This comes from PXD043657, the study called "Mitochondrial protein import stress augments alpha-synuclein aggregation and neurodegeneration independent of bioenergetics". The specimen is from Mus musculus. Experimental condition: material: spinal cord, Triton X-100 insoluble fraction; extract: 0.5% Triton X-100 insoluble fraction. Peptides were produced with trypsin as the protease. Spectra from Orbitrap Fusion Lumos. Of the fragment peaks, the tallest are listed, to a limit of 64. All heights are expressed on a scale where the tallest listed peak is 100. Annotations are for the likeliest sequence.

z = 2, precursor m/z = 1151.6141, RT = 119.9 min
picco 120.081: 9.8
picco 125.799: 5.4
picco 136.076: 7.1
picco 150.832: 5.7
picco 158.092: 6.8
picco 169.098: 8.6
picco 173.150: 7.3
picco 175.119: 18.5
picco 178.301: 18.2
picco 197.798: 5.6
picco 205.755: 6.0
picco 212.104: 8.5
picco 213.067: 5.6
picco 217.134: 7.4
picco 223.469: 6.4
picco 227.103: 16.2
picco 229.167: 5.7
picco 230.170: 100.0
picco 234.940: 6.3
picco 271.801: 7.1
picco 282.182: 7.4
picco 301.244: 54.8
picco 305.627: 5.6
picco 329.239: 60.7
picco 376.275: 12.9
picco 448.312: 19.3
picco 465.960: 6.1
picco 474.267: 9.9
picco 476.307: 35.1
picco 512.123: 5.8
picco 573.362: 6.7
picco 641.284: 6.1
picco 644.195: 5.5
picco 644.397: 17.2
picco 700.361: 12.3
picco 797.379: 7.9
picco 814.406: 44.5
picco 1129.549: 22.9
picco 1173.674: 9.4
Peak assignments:
120.08	immonium F
158.09	y1-NH3
169.10	internal PA
175.12	y1
212.10	internal NP
227.10	internal PE
230.17	whole tag
282.18	internal PAL
301.24	a1
329.24	b1
448.31	a2
474.27	y4
476.31	b2
573.36	b3
644.40	b4
700.36	y6
797.38	y7-NH3
814.41	y7
1129.55	y10
1173.67	b9
ID: [TMT6plex]-VFPALSTLDLSDNPELGER [99%]
PTMs: a TMT 6/10/11-plex tag on the N-terminus
Formula: C99[13C]4H165N24[15N]O34
Precursor mass error: +3.5 ppm
Explained intensity: 78%
Cleavages seen: 9 of 18
Source protein: Monocyte differentiation antigen CD14 (Cd14, P10810)
Protein positions: 188-206
Species: Mus musculus
Residues whose order the peaks leave open: L5-D9, L10-D12, P14-E15, L16-E18